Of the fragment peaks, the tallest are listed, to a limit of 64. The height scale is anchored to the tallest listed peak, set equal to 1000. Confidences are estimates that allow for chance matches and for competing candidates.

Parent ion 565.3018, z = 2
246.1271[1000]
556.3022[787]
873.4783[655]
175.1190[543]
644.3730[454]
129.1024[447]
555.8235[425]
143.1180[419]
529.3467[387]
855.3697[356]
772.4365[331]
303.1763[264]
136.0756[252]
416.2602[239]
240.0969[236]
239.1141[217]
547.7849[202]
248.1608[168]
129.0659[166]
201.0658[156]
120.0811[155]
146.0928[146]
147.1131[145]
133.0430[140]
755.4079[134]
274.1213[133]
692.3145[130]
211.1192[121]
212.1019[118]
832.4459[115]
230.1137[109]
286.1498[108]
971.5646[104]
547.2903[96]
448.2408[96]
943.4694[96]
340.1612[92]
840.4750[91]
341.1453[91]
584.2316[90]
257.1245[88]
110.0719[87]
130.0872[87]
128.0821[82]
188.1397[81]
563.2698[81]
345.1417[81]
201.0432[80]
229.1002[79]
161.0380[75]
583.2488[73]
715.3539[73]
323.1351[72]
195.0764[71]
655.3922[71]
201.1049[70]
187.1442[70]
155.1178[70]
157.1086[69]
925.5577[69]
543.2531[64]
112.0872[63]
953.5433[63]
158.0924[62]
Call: QQTQDLIQR (prob. 0.99)
Monoisotopic mass: 1128.5887 Da; Precursor mass error: +0.3 ppm; Measured neutral mass: 1128.589 Da; Residues the ladder does not order: none
What each peak is: R-NH3 immonium 112.09 | y1-H2O+ 157.11 | y1-NH3+ 158.09 | y1+ 175.12 | internal-QT-H2O 212.10 | internal-QT 230.11 | b2-H2O+ 239.11 | b2-NH3+ 240.10 | b2+ 257.12 | y2-NH3+ 286.15 | y2+ 303.18 | b3-H2O+ 340.16 | b3-NH3+ 341.15 | internal-TQD 345.14 | y3+ 416.26 | y4+ 529.35 | precursor-H2O++ 556.30 | b5-H2O+ 583.25 | b5-NH3+ 584.23 | y5+ 644.37 | y6-NH3+ 755.41 | y6+ 772.44 | y7+ 873.48

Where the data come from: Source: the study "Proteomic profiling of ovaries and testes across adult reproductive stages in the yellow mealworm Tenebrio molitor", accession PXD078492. In terms of species, the sample is from Tenebrio molitor. The sample: material: ovary; time: 1 days post-eclosion. The sample was digested using trypsin. Mass spectrometer Q Exactive HF, fragmentation HCD.